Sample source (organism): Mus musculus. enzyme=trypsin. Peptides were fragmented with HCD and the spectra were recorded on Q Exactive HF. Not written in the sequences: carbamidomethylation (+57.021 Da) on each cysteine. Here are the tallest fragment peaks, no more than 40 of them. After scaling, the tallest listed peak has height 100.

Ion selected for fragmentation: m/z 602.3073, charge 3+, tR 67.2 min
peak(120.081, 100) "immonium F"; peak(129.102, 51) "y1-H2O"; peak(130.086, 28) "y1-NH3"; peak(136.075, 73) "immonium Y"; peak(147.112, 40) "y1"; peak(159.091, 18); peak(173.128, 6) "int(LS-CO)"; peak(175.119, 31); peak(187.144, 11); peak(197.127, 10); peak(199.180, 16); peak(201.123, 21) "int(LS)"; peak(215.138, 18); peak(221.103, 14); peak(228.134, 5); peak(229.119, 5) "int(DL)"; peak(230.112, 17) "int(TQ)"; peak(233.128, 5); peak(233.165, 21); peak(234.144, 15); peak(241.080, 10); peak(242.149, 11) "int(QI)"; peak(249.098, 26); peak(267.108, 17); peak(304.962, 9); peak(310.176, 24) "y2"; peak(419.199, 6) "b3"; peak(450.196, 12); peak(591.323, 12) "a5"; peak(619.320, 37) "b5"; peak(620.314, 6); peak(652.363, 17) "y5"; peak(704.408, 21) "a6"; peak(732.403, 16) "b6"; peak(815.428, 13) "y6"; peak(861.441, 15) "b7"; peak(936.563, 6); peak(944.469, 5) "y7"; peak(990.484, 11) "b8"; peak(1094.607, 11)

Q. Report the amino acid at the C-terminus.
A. K, that is, lysine.

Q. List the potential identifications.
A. FRDLSIEEYTQIYK
How sure: 99%
Lower-ranked matches: none in contention

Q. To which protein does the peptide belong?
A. Probable arginine--tRNA ligase, mitochondrial (Rars2, Q3U186), residues 244 to 257.

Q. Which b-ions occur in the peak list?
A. b3, b5, b6, b7 and b8.